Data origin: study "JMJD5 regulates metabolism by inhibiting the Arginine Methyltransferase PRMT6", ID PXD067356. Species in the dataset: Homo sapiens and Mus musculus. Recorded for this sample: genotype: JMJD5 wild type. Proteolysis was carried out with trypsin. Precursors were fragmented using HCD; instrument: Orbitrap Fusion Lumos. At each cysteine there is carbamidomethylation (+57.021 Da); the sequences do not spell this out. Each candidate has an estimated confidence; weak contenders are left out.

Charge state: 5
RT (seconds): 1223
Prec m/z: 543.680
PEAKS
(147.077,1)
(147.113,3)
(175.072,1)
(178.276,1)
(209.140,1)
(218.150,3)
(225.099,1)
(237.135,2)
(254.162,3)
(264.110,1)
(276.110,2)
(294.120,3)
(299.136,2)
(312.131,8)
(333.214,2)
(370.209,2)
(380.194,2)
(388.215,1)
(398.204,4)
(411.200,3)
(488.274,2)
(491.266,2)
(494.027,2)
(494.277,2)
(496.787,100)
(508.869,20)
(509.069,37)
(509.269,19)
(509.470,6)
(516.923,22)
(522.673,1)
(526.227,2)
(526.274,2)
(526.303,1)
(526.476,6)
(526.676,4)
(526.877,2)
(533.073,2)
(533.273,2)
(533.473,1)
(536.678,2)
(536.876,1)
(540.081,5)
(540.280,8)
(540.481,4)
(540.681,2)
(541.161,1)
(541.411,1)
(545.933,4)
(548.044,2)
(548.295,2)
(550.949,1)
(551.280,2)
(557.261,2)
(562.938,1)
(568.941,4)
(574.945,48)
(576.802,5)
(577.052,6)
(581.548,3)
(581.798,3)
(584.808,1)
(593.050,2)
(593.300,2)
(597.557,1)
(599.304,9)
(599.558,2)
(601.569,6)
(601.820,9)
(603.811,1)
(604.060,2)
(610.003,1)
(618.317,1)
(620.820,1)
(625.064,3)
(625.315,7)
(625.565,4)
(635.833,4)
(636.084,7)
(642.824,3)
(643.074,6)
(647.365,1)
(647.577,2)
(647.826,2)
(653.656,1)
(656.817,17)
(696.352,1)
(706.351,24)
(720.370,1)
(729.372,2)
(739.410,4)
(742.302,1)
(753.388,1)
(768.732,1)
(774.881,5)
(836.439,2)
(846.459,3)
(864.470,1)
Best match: SSHVDSEQPRSLQRDPRPAGPAQAK
Est. probability: 0.90
PTMs: none
Calculated monoisotopic mass: 2713.3644 Da
Matched intensity: 56%
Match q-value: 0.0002
Protein's organism: Homo sapiens
Neutral mass: 2713.364 Da
Residues the ladder does not order: S6-E7, Q8-D15, P16-R17, P18-Q23
Matched peaks:
147.077 → a2
147.113 → y1
175.072 → b2
218.150 → y2
294.120 → b3-H2O
312.131 → b3
370.209 → y8²⁺
411.200 → b4
488.274 → y10-NH3²⁺
496.787 → y10²⁺
508.869 → y23⁵⁺
509.069 → y23⁵⁺ 13C
509.269 → y23⁵⁺ 13C2
509.470 → y23⁵⁺ 13C3
526.227 → b5
526.274 → y24⁵⁺
526.476 → y24⁵⁺ 13C
526.676 → y24⁵⁺ 13C2
526.877 → y24⁵⁺ 13C3
540.081 → precursor-H2O⁵⁺
540.280 → precursor-NH3⁵⁺
540.481 → precursor-NH3⁵⁺ 13C
540.681 → precursor-NH3⁵⁺ 13C2
574.945 → b15³⁺
739.410 → y8
742.302 → b7
768.732 → y21³⁺